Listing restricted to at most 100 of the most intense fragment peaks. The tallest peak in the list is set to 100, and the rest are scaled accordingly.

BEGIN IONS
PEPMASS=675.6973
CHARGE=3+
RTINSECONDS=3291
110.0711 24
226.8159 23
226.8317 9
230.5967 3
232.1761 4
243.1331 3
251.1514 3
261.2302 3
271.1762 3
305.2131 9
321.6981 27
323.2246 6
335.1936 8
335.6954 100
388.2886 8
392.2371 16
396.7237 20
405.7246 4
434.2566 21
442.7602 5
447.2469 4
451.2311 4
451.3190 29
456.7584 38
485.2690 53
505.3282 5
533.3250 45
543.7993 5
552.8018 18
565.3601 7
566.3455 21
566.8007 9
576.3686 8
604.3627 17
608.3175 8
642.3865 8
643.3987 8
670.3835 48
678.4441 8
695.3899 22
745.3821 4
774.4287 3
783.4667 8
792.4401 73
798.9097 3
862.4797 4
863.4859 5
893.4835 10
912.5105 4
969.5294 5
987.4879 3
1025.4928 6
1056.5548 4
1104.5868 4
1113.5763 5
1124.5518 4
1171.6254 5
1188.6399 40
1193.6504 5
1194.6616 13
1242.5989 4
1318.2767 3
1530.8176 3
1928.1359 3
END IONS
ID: (tmtpro)-EVHIEGYTPEDK(tmtpro)
Posterior probability: 0.99
Modified residues: a TMTpro tag on the N-terminus and a TMTpro tag on K12
Molecular formula: C78[13C]14H143N17[15N]4O29
Theoretical neutral mass: 2024.0712 Da
Precursor error: -0.5 ppm
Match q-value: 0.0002
Peak annotations: Imm-H = 110.07, internal-IE = 243.13, internal-HI = 251.15, tag ion = 305.21, b3^2 = 335.70, b4^2 = 392.24, y4^2 = 396.72, b1 = 434.26, y5^2 = 447.25, y1 = 451.32, b5^2 = 456.76, b6^2 = 485.27, a2 = 505.33, b2 = 533.33, y2 = 566.35, b7^2 = 566.80, b8-18^2 = 608.32, a3 = 642.39, b3 = 670.38, y3 = 695.39, y4-18 = 774.43, b4 = 783.47, y4 = 792.44, y5 = 893.48, b5 = 912.51, b6 = 969.53, y6 = 1056.55, y7 = 1113.58

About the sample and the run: Protease for the digest: trypsin. Spectra were acquired on Orbitrap Fusion Lumos.